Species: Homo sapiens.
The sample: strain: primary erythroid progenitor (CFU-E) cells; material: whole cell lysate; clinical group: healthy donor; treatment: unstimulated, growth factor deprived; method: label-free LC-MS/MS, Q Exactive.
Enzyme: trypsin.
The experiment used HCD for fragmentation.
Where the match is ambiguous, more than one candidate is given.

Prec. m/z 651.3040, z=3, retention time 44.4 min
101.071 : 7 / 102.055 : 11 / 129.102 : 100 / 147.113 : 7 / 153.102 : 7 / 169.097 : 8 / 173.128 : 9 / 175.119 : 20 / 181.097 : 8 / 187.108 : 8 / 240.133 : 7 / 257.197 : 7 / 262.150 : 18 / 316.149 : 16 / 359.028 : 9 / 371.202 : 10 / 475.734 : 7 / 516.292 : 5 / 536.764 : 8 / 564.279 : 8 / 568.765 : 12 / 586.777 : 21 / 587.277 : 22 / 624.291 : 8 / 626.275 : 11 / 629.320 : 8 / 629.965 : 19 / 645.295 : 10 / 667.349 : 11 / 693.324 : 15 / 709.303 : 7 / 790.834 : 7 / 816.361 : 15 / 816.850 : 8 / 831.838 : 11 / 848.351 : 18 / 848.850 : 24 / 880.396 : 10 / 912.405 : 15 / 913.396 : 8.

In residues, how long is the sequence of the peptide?
Number of residues: 16.

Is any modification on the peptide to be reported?
Yes. To report: oxidation on M14.

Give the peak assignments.
102.055 (immonium E) | 129.102 (b2²⁺) | 175.119 (y1) | 257.197 (b2) | 475.734 (y7²⁺) | 536.764 (y9-CH4SO²⁺) | 564.279 (y4) | 568.765 (y9²⁺) | 626.275 (y10²⁺) | 629.320 (y5-CH4SO) | 629.965 (precursor-CH4SO³⁺) | 645.295 (precursor-H2O³⁺) | 693.324 (y5) | 790.834 (y13²⁺) | 816.361 (b7) | 848.351 (y14²⁺) | 848.850 (y14²⁺+i) | 880.396 (b15-H2O²⁺) | 912.405 (y15²⁺)

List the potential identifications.
KKDVDDDGEEKELM(+15.99)ER (confident, 99%)

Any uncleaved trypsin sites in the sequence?
No cut occurred after K1, K2 and K11, so the count is 3.

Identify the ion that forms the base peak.
Peak at m/z 129.102, assigned b2²⁺: the first 2 residues (KK), charge 2+.